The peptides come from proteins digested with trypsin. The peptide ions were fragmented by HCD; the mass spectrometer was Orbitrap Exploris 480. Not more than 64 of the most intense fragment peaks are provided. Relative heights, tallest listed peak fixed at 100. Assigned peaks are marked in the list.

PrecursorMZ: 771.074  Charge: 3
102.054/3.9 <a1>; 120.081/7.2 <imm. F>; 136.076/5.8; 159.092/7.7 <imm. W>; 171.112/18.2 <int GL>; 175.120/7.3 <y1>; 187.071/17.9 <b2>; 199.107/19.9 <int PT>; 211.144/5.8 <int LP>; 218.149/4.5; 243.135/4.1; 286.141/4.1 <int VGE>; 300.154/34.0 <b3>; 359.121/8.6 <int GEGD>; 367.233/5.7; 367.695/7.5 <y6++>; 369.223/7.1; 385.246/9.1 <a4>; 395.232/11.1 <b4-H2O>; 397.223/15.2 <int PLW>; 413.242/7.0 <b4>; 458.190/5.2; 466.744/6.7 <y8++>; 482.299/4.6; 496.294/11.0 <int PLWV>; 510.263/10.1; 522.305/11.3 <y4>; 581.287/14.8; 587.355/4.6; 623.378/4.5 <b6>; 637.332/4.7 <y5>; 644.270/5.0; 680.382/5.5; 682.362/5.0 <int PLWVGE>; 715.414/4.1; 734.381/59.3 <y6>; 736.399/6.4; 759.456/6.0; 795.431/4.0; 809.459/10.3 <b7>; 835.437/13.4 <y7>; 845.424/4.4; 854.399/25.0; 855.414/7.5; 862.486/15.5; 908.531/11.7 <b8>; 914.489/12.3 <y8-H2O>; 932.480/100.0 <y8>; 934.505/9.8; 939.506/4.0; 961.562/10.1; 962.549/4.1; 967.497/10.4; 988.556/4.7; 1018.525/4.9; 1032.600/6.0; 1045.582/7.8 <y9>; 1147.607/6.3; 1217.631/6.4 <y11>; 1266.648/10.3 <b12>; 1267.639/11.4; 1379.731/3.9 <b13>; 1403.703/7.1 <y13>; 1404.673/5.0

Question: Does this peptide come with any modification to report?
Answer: No, none to report.

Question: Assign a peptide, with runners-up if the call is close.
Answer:
* EGLLPLWVGEGDLPTPDFISR [confident, 99%]

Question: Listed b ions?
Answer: b2, b3, b4, b6, b7, b8, b12 and b13.

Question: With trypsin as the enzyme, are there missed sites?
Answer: Missed cleavages: none.

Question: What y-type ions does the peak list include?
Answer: y1, y4, y5, y6, y7, y8, y9, y11 and y13.